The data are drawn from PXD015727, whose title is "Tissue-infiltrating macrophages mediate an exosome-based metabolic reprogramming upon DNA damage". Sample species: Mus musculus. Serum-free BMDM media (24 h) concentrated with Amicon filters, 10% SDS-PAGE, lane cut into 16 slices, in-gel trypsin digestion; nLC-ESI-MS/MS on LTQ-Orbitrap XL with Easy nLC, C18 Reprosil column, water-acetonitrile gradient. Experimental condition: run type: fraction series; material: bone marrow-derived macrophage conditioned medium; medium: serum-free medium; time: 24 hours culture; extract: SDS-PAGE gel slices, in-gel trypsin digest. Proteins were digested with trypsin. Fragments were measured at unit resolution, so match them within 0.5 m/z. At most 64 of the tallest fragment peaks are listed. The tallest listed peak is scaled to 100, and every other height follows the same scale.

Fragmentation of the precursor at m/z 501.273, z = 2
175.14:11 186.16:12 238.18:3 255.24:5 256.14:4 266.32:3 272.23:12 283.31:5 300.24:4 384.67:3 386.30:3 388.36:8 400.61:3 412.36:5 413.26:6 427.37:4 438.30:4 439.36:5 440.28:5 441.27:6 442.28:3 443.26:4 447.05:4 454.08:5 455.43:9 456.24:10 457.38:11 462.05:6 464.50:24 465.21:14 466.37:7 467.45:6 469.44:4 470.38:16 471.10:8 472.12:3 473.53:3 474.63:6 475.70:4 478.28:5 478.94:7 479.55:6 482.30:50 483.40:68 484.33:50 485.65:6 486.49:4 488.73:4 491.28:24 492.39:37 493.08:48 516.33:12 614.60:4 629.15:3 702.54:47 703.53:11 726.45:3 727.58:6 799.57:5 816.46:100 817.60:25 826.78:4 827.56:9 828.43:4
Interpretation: [+57.0215]-KNWQNVR (likely, 70%); or K[+57.0215]NWQNVR (unlikely, 20%)
Protein: Large ribosomal subunit protein uL1 (Rpl10a, P53026) | Protein positions: 196-202 | Organism: Mus musculus
Peak labels, assuming the first:
816.46: y6
702.54: y5
492.39: precursor-H2O(2+)
817.60: y6 M+1
186.16: b1
516.33: y4
272.23: a2
703.53: y5 M+1
175.14: y1
827.56: b6
388.36: y3
300.24: b2
828.43: b6 M+1